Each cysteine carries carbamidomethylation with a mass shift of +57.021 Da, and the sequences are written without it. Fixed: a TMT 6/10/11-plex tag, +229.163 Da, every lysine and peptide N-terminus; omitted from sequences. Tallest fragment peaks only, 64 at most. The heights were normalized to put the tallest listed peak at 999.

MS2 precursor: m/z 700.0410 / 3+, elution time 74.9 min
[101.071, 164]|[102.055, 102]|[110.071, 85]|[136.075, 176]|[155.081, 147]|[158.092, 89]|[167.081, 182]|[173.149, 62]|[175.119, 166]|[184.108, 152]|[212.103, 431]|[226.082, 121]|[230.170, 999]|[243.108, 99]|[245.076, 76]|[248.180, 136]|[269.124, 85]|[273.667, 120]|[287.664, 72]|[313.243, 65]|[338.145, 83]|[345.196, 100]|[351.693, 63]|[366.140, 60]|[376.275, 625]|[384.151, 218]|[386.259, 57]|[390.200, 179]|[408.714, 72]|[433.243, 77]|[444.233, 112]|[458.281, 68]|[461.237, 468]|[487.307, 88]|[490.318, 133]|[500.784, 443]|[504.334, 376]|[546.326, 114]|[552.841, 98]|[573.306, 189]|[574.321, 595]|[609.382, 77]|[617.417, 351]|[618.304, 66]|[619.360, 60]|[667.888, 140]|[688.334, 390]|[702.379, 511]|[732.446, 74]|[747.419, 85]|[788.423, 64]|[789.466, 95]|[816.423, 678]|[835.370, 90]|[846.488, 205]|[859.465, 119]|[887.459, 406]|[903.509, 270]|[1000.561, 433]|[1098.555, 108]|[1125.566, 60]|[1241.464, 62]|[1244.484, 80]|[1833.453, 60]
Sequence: CAIQNAPNPGGGDLQK (0.99)
Modifications: only the fixed ones
Calculated mass: 2097.1043 Da
Explained intensity: 70%
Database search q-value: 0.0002
Taxon: Mus musculus
Fragment assignments:
101.071  Q immonium
155.081  internal-PG
184.108  internal-PN-CO
212.103  internal-PN
230.170  intact tag
243.108  internal-QN
269.124  internal-NPG
376.275  y1+
384.151  internal-PGGGD
390.200  b1+
433.243  a2+
461.237  b2+
487.307  y2-NH3+
500.784  y8++
504.334  y2+
546.326  a3+
574.321  b3+
617.417  y3+
702.379  b4+
732.446  y4+
788.423  a5+
789.466  y5+
816.423  b5+
846.488  y6+
859.465  a6+
887.459  b6+
903.509  y7+
1000.561  y8+
1098.555  b8+

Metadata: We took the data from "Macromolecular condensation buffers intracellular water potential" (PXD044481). Taxon: Mus musculus. Sample conditions: material: primary lung fibroblasts; tmt channels: control, hypoosmotic, hyperosmotic, low temperature, high temperature (duplicates) mixed in one run. Protease: trypsin. These are HCD spectra acquired on Q Exactive.